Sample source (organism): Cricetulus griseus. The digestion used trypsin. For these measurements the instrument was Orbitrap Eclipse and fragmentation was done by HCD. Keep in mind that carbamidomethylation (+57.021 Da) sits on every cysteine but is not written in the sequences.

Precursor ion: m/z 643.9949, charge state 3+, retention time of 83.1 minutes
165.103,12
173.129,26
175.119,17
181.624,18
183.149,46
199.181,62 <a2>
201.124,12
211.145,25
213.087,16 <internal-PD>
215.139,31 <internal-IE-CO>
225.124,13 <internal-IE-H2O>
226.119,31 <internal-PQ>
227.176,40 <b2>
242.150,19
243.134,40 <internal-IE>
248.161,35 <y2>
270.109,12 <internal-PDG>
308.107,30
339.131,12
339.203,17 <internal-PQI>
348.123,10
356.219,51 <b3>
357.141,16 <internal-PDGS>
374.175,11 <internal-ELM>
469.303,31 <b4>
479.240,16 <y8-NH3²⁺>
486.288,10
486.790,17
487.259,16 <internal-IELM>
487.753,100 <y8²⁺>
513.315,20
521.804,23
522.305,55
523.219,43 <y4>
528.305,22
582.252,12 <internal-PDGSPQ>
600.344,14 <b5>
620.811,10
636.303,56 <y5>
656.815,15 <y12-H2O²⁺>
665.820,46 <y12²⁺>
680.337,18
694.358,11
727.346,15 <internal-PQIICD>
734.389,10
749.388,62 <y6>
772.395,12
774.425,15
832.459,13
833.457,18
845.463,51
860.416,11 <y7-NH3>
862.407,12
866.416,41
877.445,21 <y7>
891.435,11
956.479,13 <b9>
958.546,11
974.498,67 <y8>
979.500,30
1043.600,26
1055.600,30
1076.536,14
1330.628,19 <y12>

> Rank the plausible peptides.
IIELMPDGSPQIICDTK (0.99)
Probably mixed in: LQSLFEDHFQGQLHSLAAHPIANFPLQR (5+, m/z 643.74): y1 175.12, b2 242.15, y4 513.32, y6 774.43, y7 845.46, y8 958.55, y9 1055.60